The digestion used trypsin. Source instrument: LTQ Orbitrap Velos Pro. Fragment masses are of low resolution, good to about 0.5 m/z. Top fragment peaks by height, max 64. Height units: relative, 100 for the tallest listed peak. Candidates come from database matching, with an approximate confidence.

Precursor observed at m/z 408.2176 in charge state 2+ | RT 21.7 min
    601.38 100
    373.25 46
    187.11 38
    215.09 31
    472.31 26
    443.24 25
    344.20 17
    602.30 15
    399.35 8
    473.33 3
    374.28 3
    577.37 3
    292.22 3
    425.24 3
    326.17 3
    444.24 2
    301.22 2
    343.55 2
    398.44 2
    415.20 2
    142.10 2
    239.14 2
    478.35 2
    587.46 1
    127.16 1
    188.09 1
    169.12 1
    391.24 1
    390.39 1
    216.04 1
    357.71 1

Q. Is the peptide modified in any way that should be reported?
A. No.

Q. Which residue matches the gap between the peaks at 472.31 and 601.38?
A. Measured gap 129.07 versus residue mass 129.04: a match to glutamate (E).

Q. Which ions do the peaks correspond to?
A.
y5: 601.38
y3: 373.25
a2: 187.11
b2: 215.09
y4: 472.31
b4: 443.24
b3: 344.20
y5 isotope: 602.30
precursor-18^2: 399.35
y4 isotope: 473.33
y3 isotope: 374.28
y5-18^2: 292.22
b4-18: 425.24
b3-18: 326.17
b4 isotope: 444.24
y5^2: 301.22

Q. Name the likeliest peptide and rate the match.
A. DVEVPTR (98%)

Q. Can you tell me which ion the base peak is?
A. The peak at m/z 601.38 is the ion y5, which here means the last 5 residues (EVPTR), charge 1+.

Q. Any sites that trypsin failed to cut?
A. None were missed.